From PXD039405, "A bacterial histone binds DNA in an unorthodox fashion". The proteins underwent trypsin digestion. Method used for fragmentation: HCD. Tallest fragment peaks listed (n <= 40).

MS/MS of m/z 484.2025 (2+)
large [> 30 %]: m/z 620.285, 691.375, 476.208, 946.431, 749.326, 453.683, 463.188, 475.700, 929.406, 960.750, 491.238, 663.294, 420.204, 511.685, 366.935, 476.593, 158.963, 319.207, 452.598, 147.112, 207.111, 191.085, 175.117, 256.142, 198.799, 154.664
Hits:
1. M[Oxidation]AEEAMNR: 99%
Chemical formula: C36H62N12O15S2 | Monoisotopic mass: 966.3899 Da | Precursor mass error: +0.6 ppm | Matched intensity: 24% | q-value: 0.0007 | Measured neutral mass: 966.390 Da
Ion assignments: y1 at 175.12, a2 at 191.09, y3 at 420.20, y4 at 491.24, y5 at 620.29, y6 at 749.33